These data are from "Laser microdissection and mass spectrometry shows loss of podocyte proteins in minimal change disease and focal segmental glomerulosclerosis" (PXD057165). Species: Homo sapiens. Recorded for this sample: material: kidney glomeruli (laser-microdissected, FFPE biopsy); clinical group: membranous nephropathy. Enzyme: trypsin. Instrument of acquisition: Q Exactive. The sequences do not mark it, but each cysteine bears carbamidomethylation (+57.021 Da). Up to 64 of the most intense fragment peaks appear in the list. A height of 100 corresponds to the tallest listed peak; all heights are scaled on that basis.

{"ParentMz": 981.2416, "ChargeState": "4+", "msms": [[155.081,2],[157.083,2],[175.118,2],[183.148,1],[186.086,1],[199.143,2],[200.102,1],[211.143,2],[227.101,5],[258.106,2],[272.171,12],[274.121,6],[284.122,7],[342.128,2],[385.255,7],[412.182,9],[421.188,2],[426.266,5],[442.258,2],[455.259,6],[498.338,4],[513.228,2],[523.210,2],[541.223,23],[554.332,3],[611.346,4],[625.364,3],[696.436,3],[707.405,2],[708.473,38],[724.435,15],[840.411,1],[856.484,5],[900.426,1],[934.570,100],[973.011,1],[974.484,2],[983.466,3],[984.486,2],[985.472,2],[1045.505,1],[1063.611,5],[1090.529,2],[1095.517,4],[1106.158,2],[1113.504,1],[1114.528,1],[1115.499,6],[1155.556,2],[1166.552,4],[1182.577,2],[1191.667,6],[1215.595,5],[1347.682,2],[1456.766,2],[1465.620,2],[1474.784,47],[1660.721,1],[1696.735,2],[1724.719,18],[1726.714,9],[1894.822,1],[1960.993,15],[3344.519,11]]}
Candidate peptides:
1) VVAQGVGIPEDSIFTM(ox)ADRGECVPGEQEPEPILIPR (confidence 90%)
Modified residues: oxidation on M16
Chemical formula: C170H273N45O57S2
Monoisotopic mass: 3920.9288 Da
Precursor error: +2.2 ppm
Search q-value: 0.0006
Peak annotations: 155.081 (internal PG), 175.118 (y1), 183.148 (internal IP-CO), 186.086 (internal QG), 199.143 (b2), 200.102 (internal AQ), 211.143 (internal IP), 227.101 (internal PE), 258.106 (internal EQ), 272.171 (y2), 284.122 (internal PGE), 342.128 (internal PED), 385.255 (y3), 412.182 (internal PGEQ), 455.259 (b5), 498.338 (y4), 541.223 (internal PGEQE), 554.332 (b6), 611.346 (b7), 696.436 (a8), 707.405 (b8-NH3), 708.473 (y6), 724.435 (b8), 934.570 (y8), 1063.611 (y9), 1191.667 (y10), 1456.766 (y13-H2O), 1474.784 (y13)